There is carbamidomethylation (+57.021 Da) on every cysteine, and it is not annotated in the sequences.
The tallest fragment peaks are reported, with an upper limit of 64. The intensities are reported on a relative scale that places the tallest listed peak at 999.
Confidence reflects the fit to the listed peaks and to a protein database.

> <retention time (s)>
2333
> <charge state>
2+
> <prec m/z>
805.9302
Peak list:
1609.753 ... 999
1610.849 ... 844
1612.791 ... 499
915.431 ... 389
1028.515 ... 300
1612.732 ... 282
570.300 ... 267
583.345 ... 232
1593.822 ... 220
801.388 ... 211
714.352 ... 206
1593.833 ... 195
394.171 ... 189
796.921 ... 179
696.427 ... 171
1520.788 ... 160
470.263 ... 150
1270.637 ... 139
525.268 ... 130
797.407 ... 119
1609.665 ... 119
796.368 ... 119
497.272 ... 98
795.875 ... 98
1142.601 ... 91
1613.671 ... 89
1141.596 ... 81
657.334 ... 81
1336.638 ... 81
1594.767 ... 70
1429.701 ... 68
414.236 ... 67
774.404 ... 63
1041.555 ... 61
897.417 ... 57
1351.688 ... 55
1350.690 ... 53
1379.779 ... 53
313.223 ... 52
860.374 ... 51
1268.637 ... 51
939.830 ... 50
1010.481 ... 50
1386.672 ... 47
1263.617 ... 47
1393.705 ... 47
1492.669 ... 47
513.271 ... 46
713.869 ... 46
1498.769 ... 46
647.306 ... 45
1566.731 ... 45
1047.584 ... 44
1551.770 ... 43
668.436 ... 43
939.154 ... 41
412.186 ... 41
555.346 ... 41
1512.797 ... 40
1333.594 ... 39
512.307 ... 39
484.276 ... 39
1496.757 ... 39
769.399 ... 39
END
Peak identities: 570.30 y6, 657.33 y7, 714.35 y8, 801.39 y9, 915.43 y10, 1028.52 y11, 1141.60 y12, 1270.64 y13, 713.87 y15(2+), 470.26 b5, 583.35 b6, 696.43 b7, 1041.56 b11, 897.42 y10-H2O, 1351.69 y14-H2O, 668.44 a7, 796.92 precursor-H2O(2+), 797.41 precursor-NH3(2+), 1610.85 precursor, 1142.60 y12 M+1
Peptide call: LAGVQ[Deamidated]ILNSGSPGGSPR - 99%
Chemical formula: C68H115N21O24 | Calculated mass: 1609.8424 Da | Backbone bonds with an ion: 9 of 16 | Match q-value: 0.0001 | Protein: SusC/RagA family TonB-linked outer membrane protein (D1632_13015, A0A3M7L928) | Protein positions: 81-97 | Neutral mass: 1609.846 Da | Order not fixed by the main ion series: L1-A2, G3-V4, P12-R17

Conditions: Sample from Chryseobacterium nematophagum. Sample conditions: material: culture supernatant (secreted proteins); time: overnight culture; extract: TCA precipitation. The digestion used trypsin. For these measurements the instrument was timsTOF HT.